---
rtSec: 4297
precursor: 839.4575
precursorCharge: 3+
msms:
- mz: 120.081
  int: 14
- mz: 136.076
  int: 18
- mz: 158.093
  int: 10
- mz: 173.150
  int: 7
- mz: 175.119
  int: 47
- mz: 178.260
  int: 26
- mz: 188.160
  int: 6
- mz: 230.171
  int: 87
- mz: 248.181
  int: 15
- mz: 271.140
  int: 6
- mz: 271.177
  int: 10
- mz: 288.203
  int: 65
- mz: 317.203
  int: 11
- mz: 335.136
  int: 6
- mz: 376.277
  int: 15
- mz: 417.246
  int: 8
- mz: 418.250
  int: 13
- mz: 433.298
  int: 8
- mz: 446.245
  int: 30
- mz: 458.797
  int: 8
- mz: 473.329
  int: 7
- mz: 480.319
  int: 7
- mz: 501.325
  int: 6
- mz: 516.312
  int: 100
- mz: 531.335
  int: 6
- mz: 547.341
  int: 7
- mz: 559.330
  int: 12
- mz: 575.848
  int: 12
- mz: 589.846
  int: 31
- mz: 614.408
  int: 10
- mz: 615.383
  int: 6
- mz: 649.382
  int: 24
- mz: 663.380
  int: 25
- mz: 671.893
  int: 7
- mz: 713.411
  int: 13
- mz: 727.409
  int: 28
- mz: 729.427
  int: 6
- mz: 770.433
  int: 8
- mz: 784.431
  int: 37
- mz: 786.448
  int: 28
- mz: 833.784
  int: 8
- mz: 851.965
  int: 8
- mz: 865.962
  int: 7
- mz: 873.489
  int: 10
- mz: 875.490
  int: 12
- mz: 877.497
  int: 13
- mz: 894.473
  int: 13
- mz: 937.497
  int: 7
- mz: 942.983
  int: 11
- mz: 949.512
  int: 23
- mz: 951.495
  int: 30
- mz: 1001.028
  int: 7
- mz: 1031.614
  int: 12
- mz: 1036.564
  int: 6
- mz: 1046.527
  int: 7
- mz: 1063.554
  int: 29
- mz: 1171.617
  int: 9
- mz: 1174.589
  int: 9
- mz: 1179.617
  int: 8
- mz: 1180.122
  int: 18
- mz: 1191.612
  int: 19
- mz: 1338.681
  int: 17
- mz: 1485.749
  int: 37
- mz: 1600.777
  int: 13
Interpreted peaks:
175.119  y1
288.203  y2
417.246  y3
516.312  y4
615.383  y5
729.427  y6
786.448  y7
949.512  y8
1063.554  y9
1191.612  y10
1338.681  y11
1485.749  y12
1600.777  y13
317.203  b1
446.245  b2
559.330  b3
458.797  b4^2
1031.614  b5
589.846  b6^2
663.380  b7^2
727.409  b8^2
784.431  b9^2
865.962  b10^2
894.473  b11^2
951.495  b12^2
1001.028  b13^2
1171.617  b16^2
158.093  y1-NH3
271.177  y2-NH3
1046.527  y9-NH3
1174.589  y10-NH3
942.983  b12-NH3^2
418.250  a2
531.335  a3
833.784  precursor-NH3^3
271.140  internal-GNV
335.136  internal-NYG
120.081  immonium F
136.076  immonium Y
230.171  intact tag
Candidate: (tmt)-SELK(tmt)DFFQNYGNVVELR
Certainty: 99%
Modifications: a TMT 6/10/11-plex tag on the N-terminus and a TMT 6/10/11-plex tag on K4 | Calculated monoisotopic mass: 2515.3477 Da | Cleavages seen: 16 of 16 | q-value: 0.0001 | Observed mass: 2515.351 Da | Order not fixed by the main ion series: none

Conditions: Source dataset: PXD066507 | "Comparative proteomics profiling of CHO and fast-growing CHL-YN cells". The sample under study is from Cricetulus griseus. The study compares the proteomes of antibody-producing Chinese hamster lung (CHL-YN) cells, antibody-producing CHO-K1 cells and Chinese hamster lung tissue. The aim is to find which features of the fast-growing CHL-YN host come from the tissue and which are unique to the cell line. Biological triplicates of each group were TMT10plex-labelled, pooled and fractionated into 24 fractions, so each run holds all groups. Sample conditions: tmt channels: CHO-K1-IgG cells, CHL-YN-IgG cells, lung tissue (triplicates); fraction: 24. Proteolysis was carried out with trypsin. How were the spectra acquired? On Orbitrap Fusion Lumos, using HCD.